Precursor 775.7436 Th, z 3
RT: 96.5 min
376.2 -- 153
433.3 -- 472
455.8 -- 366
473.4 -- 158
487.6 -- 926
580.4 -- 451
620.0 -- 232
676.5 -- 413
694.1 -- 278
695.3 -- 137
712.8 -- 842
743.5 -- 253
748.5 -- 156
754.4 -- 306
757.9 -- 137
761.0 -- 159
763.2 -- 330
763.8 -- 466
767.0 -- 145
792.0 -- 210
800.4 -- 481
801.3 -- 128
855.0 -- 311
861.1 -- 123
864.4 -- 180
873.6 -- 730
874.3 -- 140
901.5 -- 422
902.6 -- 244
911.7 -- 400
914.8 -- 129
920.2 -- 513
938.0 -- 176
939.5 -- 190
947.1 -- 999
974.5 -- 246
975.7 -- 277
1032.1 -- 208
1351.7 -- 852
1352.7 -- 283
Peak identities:
m/z 376.2: y1+ +K(+229.16)
m/z 433.3: y2+ +G
m/z 580.4: y3+ +F
m/z 743.5: y4+ +Y
m/z 800.4: y5+ +G
m/z 901.5: y6+ +T
m/z 694.1: y10++
m/z 920.2: y14++
m/z 939.5: b6+
m/z 620.0: b9++ +PTT
m/z 712.8: b10++ +W
m/z 763.8: b11++ +T
m/z 792.0: b12++ +G
m/z 873.6: b13++ +Y
m/z 947.1: b14++ +F
m/z 975.7: b15++ +G
m/z 754.4: b11-H2O++
m/z 864.4: b13-H2O++
m/z 938.0: b14-H2O++
m/z 801.3: y5+ M+1
m/z 902.6: y6+ M+1
Proposed peptides: {"EK(+229.16)PPEEPTTWTGYFGK(+229.16)": 0.99}
Elemental formula: C103[13C]8H163N21[15N]2O31 | Error: -0.2 ppm | Explained intensity: 59% | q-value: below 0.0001 | Organism: Homo sapiens | Measured neutral mass: 2324.209 Da

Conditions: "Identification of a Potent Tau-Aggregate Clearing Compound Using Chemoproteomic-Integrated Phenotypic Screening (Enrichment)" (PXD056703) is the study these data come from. Organism: Homo sapiens. Recorded for this sample: strain: SH-SY5Y; material: cell lysate; extract: streptavidin enrichment of probe-labelled proteins. Protease used: trypsin. Fragmentation was carried out by CID, with Orbitrap Fusion Lumos as the instrument. Fragment tolerance: 0.5 m/z.